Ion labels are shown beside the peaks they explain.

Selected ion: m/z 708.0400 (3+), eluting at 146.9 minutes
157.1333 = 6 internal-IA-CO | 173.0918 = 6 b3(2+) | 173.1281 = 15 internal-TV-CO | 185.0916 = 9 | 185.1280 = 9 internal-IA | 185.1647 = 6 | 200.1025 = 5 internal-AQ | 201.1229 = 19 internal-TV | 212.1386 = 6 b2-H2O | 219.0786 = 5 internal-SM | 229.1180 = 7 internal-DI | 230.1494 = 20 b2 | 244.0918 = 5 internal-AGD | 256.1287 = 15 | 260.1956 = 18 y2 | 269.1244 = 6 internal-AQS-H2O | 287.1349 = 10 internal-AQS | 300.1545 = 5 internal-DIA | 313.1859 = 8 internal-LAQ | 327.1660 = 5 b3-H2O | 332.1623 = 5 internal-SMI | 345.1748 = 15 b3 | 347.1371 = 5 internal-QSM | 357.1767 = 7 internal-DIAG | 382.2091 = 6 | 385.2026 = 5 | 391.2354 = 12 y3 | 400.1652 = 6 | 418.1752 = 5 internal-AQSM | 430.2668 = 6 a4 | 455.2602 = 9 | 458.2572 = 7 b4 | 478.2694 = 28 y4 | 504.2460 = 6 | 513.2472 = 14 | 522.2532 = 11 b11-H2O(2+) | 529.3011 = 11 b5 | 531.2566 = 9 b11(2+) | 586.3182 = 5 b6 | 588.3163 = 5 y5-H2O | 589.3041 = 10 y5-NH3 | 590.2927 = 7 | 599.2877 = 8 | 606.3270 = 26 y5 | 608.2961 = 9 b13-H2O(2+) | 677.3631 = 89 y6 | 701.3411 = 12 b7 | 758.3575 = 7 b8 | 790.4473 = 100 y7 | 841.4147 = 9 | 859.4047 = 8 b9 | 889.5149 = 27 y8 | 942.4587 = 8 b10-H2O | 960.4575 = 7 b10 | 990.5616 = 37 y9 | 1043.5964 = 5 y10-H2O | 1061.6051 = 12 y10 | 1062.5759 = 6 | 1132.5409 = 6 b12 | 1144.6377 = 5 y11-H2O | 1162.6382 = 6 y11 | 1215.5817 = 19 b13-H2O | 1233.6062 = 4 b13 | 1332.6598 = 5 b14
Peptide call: TKDIAGDGTTTATVLAQSMIK
Chance of being right: 99%
Formula: C89H156N24O33S
Theoretical neutral mass: 2121.0987 Da
Error: -0.3 ppm
Intensity explained: 87%
Backbone bonds with an ion: 18 of 20
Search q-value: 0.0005
Precursor neutral mass: 2121.098 Da
Order not fixed by the main ion series: T1-K2, I20-K21

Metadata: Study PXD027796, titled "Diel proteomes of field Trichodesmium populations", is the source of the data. Proteolytic enzyme: trypsin. Mass spectrometer: Q Exactive HF.